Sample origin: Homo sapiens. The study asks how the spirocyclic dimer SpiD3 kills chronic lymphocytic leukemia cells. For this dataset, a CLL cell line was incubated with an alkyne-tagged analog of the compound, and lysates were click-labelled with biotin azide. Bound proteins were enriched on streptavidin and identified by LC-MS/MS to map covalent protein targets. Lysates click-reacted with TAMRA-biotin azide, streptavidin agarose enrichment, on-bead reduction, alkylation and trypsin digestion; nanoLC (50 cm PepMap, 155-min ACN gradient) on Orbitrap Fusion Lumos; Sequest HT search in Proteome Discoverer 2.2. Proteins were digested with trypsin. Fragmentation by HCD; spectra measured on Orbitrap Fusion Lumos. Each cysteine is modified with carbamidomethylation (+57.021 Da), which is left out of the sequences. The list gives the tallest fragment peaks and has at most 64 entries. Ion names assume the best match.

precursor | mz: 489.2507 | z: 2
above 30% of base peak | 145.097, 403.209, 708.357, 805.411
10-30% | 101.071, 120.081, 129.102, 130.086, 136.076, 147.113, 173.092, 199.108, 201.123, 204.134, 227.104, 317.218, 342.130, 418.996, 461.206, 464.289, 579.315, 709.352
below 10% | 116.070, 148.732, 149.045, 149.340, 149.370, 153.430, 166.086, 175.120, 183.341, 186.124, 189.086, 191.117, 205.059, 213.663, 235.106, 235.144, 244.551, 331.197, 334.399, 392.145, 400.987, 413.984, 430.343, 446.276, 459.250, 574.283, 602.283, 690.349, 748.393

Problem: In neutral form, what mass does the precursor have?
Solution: Computed: 976.487 Da. Method: (m/z − 1.00728) × 2.

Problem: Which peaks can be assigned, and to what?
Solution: 120.081 -> immonium F; 129.102 -> y(1)-H2O; 130.086 -> y(1)-NH3; 145.097 -> a(2); 147.113 -> y(1); 173.092 -> b(2); 186.124 -> y(2)-H2O; 199.108 -> int. PE-CO; 204.134 -> y(2); 227.104 -> int. PE; 317.218 -> y(3); 342.130 -> int. PED; 392.145 -> int. EDF; 403.209 -> y(7)++; 446.276 -> y(4)-H2O; 464.289 -> y(4); 579.315 -> y(5); 602.283 -> int. PEDFL; 690.349 -> y(6)-H2O; 708.357 -> y(6); 805.411 -> y(7)

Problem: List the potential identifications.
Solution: TAPEDFLGK, 99%